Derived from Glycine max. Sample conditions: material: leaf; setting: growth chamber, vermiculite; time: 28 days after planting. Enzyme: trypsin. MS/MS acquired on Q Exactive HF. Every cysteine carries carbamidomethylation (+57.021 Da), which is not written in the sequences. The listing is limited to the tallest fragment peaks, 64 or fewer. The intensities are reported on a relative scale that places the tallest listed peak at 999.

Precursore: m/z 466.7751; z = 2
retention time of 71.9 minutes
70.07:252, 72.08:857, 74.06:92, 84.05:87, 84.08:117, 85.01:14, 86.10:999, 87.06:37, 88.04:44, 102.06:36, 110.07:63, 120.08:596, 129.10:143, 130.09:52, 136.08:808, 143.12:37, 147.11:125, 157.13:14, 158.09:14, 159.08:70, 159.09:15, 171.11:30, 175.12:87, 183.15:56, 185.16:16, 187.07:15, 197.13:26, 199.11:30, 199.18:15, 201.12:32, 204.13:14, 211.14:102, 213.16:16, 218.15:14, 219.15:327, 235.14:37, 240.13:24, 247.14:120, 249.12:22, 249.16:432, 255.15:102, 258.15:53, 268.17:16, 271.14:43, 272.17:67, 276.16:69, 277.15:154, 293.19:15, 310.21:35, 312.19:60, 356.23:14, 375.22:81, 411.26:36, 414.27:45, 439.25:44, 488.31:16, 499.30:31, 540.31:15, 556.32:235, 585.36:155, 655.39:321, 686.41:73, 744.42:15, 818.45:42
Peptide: VFTPLVEK (confidence 0.99)
Mods: none
Calculated mass: 931.5379 Da
Mass error: -2.4 ppm
Backbone bonds with an ion: 6 of 7
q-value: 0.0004
Neutral mass: 931.536 Da
Stretches of unproven order: V1-F2
Interpreted peaks: 70.07 -> imm P | 72.08 -> imm V | 74.06 -> imm T | 84.05 -> imm E-H2O | 84.08 -> imm K-NH3 | 86.10 -> imm L/I | 102.06 -> imm E | 120.08 -> imm F | 129.10 -> y1-H2O | 130.09 -> y1-NH3 | 147.11 -> y1 | 171.11 -> internal TP-CO | 183.15 -> internal PL-CO | 185.16 -> internal LV-CO | 199.11 -> internal TP | 211.14 -> internal PL | 213.16 -> internal LV | 219.15 -> a2 | 247.14 -> b2 | 249.12 -> internal FT | 258.15 -> y2-H2O | 276.16 -> y2 | 293.19 -> y5^2 | 310.21 -> internal PLV | 312.19 -> internal TPL | 375.22 -> y3 | 411.26 -> internal TPLV | 439.25 -> internal PLVE | 488.31 -> y4 | 585.36 -> y5 | 686.41 -> y6